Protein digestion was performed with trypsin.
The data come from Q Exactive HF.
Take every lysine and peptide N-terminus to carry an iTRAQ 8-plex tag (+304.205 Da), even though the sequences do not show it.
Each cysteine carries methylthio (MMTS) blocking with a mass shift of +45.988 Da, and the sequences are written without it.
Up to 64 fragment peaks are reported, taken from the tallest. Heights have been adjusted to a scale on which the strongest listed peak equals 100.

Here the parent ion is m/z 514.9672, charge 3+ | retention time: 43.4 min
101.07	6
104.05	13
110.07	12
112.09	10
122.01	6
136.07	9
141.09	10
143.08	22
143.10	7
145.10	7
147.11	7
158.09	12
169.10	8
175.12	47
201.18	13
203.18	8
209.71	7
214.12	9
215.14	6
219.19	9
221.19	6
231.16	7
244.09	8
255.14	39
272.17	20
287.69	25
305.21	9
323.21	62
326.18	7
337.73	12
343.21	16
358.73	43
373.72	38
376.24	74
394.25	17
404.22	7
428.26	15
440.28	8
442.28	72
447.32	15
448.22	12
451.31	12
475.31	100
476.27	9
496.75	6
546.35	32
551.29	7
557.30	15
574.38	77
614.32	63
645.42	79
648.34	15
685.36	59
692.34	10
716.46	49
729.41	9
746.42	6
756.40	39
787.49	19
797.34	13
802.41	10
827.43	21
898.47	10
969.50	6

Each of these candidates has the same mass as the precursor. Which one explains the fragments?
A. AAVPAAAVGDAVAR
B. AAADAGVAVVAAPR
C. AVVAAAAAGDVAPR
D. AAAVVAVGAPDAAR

The answer is C.

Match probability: 0.99
Explained peaks: 112.09 [R-NH3 immonium], 143.08 [int AA], 158.09 [y1-NH3], 169.10 [int AP], 175.12 [y1], 214.12 [int AAA], 244.09 [int AGD], 255.14 [y2-NH3], 272.17 [y2], 326.18 [y3-NH3], 343.21 [y3], 376.24 [b1], 442.28 [y4], 447.32 [a2], 475.31 [b2], 557.30 [y5], 574.38 [b3], 614.32 [y6], 645.42 [b4], 685.36 [y7], 716.46 [b5], 756.40 [y8], 787.49 [b6], 827.43 [y9], 898.47 [y10], 969.50 [y11]